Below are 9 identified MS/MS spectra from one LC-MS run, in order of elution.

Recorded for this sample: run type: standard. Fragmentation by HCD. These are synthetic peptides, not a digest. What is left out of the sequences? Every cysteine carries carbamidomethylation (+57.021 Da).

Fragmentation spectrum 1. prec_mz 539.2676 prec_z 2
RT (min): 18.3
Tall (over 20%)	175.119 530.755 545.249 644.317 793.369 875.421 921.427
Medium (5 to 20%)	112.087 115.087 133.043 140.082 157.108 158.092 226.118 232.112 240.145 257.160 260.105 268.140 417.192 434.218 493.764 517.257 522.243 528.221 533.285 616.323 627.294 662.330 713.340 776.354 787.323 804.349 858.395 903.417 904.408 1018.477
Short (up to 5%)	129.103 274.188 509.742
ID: RQMEVCVR
Confidence: 0.99
Monoisotopic mass: 1076.5219 Da; Backbone bonds with an ion: 7 of 7; Observed mass: 1076.521 Da; Stretches of unproven order: none
Identified fragments: 175.119 y1; 274.188 y2; 434.218 y3; 533.285 y4; 662.330 y5; 793.369 y6; 921.427 y7; 545.249 b4; 644.317 b5; 804.349 b6; 903.417 b7; 157.108 y1-H2O; 158.092 y1-NH3; 257.160 y2-NH3; 417.192 y3-NH3; 904.408 y7-NH3; 268.140 b2-NH3; 528.221 b4-NH3; 627.294 b5-NH3; 787.323 b6-NH3; 517.257 a4; 616.323 a5; 776.354 a6; 875.421 a7; 530.755 parent-NH3++; 232.112 int. QM-CO; 260.105 int. QM; 112.087 imm(R-NH3); 133.043 imm(C(cam))

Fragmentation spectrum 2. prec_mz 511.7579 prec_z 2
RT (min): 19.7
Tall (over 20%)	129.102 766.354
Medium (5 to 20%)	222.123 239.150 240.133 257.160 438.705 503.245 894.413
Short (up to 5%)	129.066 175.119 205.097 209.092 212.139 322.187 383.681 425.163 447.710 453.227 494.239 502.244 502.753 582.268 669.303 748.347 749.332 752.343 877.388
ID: KQPSEMFR
Confidence: 0.99
Monoisotopic mass: 1021.5015 Da; Backbone bonds with an ion: 7 of 7; Observed mass: 1021.501 Da; Stretches of unproven order: none
Identified fragments: 175.119 y1; 322.187 y2; 453.227 y3; 582.268 y4; 669.303 y5; 766.354 y6; 383.681 y6++; 894.413 y7; 447.710 y7++; 257.160 b2; 748.347 y6-H2O; 749.332 y6-NH3; 877.388 y7-NH3; 438.705 y7-H2O++; 239.150 b2-H2O; 240.133 b2-NH3; 502.753 parent-H2O++; 503.245 parent-NH3++

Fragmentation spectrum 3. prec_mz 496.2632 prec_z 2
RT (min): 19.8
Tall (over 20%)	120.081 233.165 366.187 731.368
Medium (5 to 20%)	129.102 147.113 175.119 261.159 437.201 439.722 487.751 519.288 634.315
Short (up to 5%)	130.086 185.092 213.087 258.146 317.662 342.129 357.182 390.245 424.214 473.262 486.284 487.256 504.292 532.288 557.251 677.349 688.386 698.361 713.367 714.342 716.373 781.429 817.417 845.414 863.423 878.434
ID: LFPDESKR
Confidence: 0.99
Monoisotopic mass: 990.5134 Da; Backbone bonds with an ion: 6 of 7; Observed mass: 990.512 Da; Stretches of unproven order: S6-K7
Identified fragments: 175.119 y1; 390.245 y3; 519.288 y4; 634.315 y5; 317.662 y5++; 731.368 y6; 366.187 y6++; 878.434 y7; 439.722 y7++; 261.159 b2; 714.342 y6-NH3; 357.182 y6-H2O++; 233.165 a2; 487.256 parent-H2O++; 487.751 parent-NH3++; 185.092 int. PD-CO; 213.087 int. PD; 342.129 int. PDE; 120.081 imm(F)

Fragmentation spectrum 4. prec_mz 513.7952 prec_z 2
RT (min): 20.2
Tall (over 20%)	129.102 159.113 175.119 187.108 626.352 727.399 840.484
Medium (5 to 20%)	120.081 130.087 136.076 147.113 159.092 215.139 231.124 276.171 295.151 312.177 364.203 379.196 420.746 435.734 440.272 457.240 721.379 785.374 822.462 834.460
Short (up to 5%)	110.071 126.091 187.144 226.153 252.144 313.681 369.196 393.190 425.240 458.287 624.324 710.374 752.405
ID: SVLTWKHR
Confidence: 0.99
Monoisotopic mass: 1025.5770 Da; Backbone bonds with an ion: 6 of 7; Observed mass: 1025.576 Da; Stretches of unproven order: S1-V2
Identified fragments: 175.119 y1; 312.177 y2; 440.272 y3; 626.352 y4; 313.681 y4++; 727.399 y5; 364.203 y5++; 840.484 y6; 420.746 y6++; 187.108 b2; 295.151 y2-NH3; 710.374 y5-NH3; 834.460 b7-H2O; 159.113 a2; 187.144 int. LT-CO; 215.139 int. LT; 110.071 imm(H); 159.092 imm(W)

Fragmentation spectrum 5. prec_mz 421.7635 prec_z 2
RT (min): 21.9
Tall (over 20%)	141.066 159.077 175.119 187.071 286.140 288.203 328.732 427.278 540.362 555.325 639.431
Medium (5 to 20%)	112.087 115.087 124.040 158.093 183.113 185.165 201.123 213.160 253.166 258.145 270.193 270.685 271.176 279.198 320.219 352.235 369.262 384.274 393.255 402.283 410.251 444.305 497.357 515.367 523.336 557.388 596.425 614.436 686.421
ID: GEVIRIR
Confidence: 0.99
Monoisotopic mass: 841.5134 Da; Backbone bonds with an ion: 6 of 6; Observed mass: 841.512 Da; Stretches of unproven order: none
Identified fragments: 175.119 y1; 288.203 y2; 444.305 y3; 557.388 y4; 279.198 y4++; 328.732 y5++; 393.255 y6++; 187.071 b2; 286.140 b3; 555.325 b5; 158.093 y1-NH3; 270.193 y2-H2O; 271.176 y2-NH3; 427.278 y3-NH3; 540.362 y4-NH3; 270.685 y4-NH3++; 639.431 y5-NH3; 320.219 y5-NH3++; 159.077 a2; 258.145 a3; 185.165 int. VI-CO; 213.160 int. VI; 369.262 int. VIR; 112.087 imm(R-NH3)

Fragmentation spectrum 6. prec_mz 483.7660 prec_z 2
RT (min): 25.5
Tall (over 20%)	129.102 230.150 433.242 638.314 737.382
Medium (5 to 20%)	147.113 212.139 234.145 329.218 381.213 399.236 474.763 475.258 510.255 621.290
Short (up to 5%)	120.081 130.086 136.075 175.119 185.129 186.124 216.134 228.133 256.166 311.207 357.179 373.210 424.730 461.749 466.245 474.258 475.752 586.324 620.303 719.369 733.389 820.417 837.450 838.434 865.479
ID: TKVQEFSK
Confidence: 0.99
Monoisotopic mass: 965.5182 Da; Backbone bonds with an ion: 7 of 7; Observed mass: 965.517 Da; Stretches of unproven order: none
Identified fragments: 147.113 y1; 234.145 y2; 381.213 y3; 510.255 y4; 638.314 y5; 737.382 y6; 865.479 y7; 433.242 y7++; 230.150 b2; 329.218 b3; 586.324 b5; 733.389 b6; 820.417 b7; 129.102 y1-H2O; 130.086 y1-NH3; 216.134 y2-H2O; 620.303 y5-H2O; 621.290 y5-NH3; 719.369 y6-H2O; 424.730 y7-NH3++; 212.139 b2-H2O; 311.207 b3-H2O; 474.763 parent-H2O++; 228.133 int. VQ; 357.179 int. VQE; 120.081 imm(F)

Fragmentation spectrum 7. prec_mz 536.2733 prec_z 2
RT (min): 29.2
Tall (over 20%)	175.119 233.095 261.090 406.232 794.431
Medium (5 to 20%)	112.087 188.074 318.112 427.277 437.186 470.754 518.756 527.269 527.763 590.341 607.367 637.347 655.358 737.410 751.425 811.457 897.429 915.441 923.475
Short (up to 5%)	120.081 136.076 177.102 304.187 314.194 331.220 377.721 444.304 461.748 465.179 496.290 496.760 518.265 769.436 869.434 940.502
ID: MEGFYLRR
Confidence: 0.99
Monoisotopic mass: 1070.5331 Da; Backbone bonds with an ion: 7 of 7; Observed mass: 1070.532 Da; Stretches of unproven order: none
Identified fragments: 175.119 y1; 331.220 y2; 444.304 y3; 607.367 y4; 304.187 y4++; 377.721 y5++; 811.457 y6; 406.232 y6++; 940.502 y7; 470.754 y7++; 261.090 b2; 318.112 b3; 465.179 b4; 897.429 b7; 314.194 y2-NH3; 427.277 y3-NH3; 590.341 y4-NH3; 737.410 y5-NH3; 794.431 y6-NH3; 923.475 y7-NH3; 461.748 y7-H2O++; 233.095 a2; 437.186 a4; 869.434 a7; 527.269 parent-H2O++; 527.763 parent-NH3++; 112.087 imm(R-NH3); 120.081 imm(F); 136.076 imm(Y)

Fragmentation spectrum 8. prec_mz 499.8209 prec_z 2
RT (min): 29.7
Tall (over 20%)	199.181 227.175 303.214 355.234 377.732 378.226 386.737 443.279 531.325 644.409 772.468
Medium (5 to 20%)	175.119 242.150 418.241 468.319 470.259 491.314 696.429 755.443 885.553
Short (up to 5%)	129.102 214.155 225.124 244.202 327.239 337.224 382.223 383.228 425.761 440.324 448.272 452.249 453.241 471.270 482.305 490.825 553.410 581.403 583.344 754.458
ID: LLQIIDKR
Confidence: 0.99
Monoisotopic mass: 997.6284 Da; Backbone bonds with an ion: 7 of 7; Observed mass: 997.627 Da; Stretches of unproven order: none
Identified fragments: 175.119 y1; 303.214 y2; 418.241 y3; 531.325 y4; 644.409 y5; 772.468 y6; 386.737 y6++; 885.553 y7; 443.279 y7++; 227.175 b2; 355.234 b3; 468.319 b4; 581.403 b5; 696.429 b6; 754.458 y6-H2O; 755.443 y6-NH3; 377.732 y6-H2O++; 378.226 y6-NH3++; 337.224 b3-H2O; 199.181 a2; 327.239 a3; 440.324 a4; 553.410 a5; 491.314 parent-NH3++; 214.155 int. LQ-CO; 242.150 int. LQ; 470.259 int. QIID

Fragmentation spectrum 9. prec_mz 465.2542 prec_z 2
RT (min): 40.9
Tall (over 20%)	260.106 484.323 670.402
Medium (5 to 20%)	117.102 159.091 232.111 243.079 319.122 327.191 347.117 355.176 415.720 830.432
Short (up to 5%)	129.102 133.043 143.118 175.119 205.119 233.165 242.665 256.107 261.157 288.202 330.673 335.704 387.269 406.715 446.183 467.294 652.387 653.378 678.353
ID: VCWPVLR
Confidence: 0.99
Monoisotopic mass: 928.4953 Da; Backbone bonds with an ion: 6 of 6; Observed mass: 928.494 Da; Stretches of unproven order: none
Identified fragments: 175.119 y1; 288.202 y2; 387.269 y3; 484.323 y4; 242.665 y4++; 670.402 y5; 335.704 y5++; 830.432 y6; 415.720 y6++; 260.106 b2; 446.183 b3; 467.294 y4-NH3; 653.378 y5-NH3; 327.191 y5-NH3++; 232.111 a2; 319.122 int. CW-CO; 347.117 int. CW; 133.043 imm(C(cam)); 159.091 imm(W)